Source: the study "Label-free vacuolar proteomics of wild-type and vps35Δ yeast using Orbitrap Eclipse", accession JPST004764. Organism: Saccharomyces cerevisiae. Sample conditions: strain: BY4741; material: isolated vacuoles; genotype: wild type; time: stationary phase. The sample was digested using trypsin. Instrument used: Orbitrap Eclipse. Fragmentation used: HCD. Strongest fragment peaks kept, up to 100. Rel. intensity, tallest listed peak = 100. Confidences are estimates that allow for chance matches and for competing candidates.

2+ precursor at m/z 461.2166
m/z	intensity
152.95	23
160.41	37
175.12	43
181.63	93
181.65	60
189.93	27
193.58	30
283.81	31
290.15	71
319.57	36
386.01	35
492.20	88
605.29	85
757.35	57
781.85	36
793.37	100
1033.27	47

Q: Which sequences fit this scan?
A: GASTLSDDR
Assignment confidence: 99%

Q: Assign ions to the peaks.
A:
y1 175.12
y2 290.15
y4 492.20
y5 605.29
y7 793.37

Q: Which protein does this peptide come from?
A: Cerevisin (PRB1, P09232), residues 474 to 482.

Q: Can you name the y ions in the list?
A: y1, y2, y4, y5 and y7.

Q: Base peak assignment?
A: m/z: 793.37 | Ion: y7 | Description: the last 7 residues (STLSDDR), charge 1+

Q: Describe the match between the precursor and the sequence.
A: theoretical_mz=461.2172; error=-1.4 ppm.